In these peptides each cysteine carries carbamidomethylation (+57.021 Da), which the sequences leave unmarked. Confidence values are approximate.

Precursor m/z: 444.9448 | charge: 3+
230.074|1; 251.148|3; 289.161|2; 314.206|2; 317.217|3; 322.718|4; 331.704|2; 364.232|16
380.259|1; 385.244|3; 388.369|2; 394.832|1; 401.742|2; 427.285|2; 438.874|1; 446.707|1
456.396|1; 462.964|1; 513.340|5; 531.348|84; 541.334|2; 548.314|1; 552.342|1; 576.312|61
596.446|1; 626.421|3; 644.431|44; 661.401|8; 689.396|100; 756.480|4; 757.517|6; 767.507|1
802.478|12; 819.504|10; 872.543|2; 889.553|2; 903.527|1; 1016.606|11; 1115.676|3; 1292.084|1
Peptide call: LHIPDIIK(+86.04)VAK (highly likely, 90%)
Mods: hydroxyisobutyrylation on K8
Elemental formula: C63H109N15O16
Calculated monoisotopic mass: 1331.8177 Da
Error: -3.8 ppm
Share of listed intensity explained: 90%
Bond coverage: 8 of 10
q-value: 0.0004
Measured neutral mass: 1331.813 Da
Cleavage: one end was not made by the enzyme
Fragment annotation: 317.217 (y3), 531.348 (y4), 644.431 (y5), 322.718 (y5^2+), 757.517 (y6), 872.543 (y7), 251.148 (b2), 364.232 (b3), 576.312 (b5), 689.396 (b6), 802.478 (b7), 401.742 (b7^2+), 1016.606 (b8), 1115.676 (b9), 513.340 (y4-H2O), 314.206 (y5-NH3^2+), 548.314 (a5), 661.401 (a6), 385.244 (int. K(+86.04)VA)

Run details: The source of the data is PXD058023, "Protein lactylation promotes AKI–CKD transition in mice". Biological source: Mus musculus. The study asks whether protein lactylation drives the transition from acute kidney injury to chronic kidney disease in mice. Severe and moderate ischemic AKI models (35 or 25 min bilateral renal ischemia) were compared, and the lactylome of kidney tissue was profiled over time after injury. Recorded for this sample: material: kidney. For digestion, trypsin was used. MS instrument: timsTOF Pro. Note that fragments of known charge are reported as if singly charged.